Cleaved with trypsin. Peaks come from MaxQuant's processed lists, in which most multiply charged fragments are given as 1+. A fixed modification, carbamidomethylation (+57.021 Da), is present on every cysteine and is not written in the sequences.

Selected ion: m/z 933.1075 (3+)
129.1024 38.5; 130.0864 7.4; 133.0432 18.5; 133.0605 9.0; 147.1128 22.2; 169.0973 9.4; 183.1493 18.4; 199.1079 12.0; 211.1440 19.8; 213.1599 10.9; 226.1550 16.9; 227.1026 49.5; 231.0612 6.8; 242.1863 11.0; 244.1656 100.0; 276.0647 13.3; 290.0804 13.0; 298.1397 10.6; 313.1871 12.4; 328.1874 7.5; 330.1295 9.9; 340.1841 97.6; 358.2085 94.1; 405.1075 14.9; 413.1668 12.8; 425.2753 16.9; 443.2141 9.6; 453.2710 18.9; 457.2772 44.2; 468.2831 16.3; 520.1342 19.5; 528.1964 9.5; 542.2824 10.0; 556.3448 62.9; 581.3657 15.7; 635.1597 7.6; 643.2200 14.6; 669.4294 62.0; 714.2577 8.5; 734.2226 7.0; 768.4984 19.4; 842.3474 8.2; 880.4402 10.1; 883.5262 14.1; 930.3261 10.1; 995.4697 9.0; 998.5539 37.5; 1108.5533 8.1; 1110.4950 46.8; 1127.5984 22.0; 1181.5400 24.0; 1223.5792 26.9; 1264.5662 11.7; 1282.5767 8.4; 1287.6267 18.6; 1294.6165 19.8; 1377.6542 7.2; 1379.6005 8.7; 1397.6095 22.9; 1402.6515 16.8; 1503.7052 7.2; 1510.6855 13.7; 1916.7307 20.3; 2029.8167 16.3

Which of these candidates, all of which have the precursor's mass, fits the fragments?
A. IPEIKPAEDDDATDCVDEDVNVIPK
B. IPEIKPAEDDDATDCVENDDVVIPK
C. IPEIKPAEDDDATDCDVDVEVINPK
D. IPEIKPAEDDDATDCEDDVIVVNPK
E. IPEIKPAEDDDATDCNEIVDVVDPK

D; IPEIKPAEDDDATDCEDDVIVVNPK.

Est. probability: 0.99
Fragment assignments:
129.10,y1-H2O
130.09,y1-NH3
133.04,immonium C(cam)
147.11,y1
169.10,int PA
183.15,a2
199.11,int PE-CO
211.14,b2
213.16,int VI
226.16,y2-H2O
227.10,int PE
231.06,int DD
242.19,int IK
244.17,y2
276.06,int DC
290.08,int CE
298.14,int PAE
313.19,int VVN
328.19,int DVI
330.13,int DDV
340.18,b3
358.21,y3
405.11,int DCE
413.17,int PAED
425.28,a4
443.21,int DDVI
453.27,b4
457.28,y4
468.28,int PEIK
520.13,int DCED
528.20,int PAEDD
556.34,y5
581.37,b5
643.22,int PAEDDD
669.43,y6
768.50,y7
883.53,y8
998.55,y9
1108.55,b10
1127.60,y10
1223.58,b11
1287.63,y11
1294.62,b12
1377.65,b13-H2O
1402.65,y12
1503.71,y13
1510.69,b14
2029.82,b18